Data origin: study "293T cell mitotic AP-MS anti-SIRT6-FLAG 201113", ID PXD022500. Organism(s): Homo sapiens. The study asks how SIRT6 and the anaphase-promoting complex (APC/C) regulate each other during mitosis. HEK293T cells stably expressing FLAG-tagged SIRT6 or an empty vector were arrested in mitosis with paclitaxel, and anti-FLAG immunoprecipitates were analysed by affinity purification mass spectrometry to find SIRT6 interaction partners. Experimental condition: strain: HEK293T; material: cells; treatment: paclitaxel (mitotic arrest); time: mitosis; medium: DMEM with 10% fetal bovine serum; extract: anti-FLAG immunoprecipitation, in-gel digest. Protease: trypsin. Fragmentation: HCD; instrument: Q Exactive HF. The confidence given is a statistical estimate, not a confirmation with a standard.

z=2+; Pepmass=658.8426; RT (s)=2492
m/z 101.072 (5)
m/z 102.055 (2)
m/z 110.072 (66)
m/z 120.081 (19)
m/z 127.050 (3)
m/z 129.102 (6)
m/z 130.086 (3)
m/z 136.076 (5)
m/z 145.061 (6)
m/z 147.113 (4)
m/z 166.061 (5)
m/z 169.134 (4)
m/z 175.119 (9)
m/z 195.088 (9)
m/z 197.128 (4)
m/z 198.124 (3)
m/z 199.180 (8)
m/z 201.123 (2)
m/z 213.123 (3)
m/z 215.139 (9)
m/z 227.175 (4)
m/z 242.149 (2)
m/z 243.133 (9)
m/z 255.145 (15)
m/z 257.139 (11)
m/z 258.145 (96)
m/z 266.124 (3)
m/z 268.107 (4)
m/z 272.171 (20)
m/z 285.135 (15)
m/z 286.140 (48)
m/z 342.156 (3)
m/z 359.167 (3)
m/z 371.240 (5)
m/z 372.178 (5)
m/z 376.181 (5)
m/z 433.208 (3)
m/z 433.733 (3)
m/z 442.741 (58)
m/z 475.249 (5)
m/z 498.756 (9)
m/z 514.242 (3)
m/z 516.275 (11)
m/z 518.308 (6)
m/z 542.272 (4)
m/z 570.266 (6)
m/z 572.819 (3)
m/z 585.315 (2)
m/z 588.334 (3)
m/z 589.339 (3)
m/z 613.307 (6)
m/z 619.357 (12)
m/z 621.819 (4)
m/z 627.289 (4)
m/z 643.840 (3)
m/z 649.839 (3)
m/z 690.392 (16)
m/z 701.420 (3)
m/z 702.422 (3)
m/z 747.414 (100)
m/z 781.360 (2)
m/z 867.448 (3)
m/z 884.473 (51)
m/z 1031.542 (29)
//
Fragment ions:
| m/z | ion |
|---|---|
| 110.072 | H immonium |
| 120.081 | F immonium |
| 145.061 | a1 |
| 169.134 | internal-VP-CO |
| 175.119 | y1 |
| 195.088 | internal-HG |
| 197.128 | internal-VP |
| 255.145 | y2-NH3 |
| 257.139 | internal-FH-CO |
| 258.145 | a2 |
| 266.124 | internal-HGA |
| 272.171 | y2 |
| 285.135 | internal-FH |
| 286.140 | b2 |
| 342.156 | internal-FHG |
| 371.240 | y3 |
| 433.208 | b3 |
| 433.733 | y8-H2O 2+ |
| 442.741 | y8 2+ |
| 516.275 | y9 2+ |
| 518.308 | y4 |
| 542.272 | a4 |
| 570.266 | b4 |
| 572.819 | y10 2+ |
| 619.357 | y5 |
| 627.289 | b5 |
| 649.839 | p-H2O 2+ |
| 690.392 | y6 |
| 747.414 | y7 |
| 781.360 | b7-H2O |
| 867.448 | y8-NH3 |
| 884.473 | y8 |
| 1031.542 | y9 |
Proposed peptides: {"(cam)-DLFHGATFVPR": "75%", "D(cam)LFHGATFVPR": "15%"}
Protein match: Large ribosomal subunit protein mL38 (MRPL38, Q96DV4)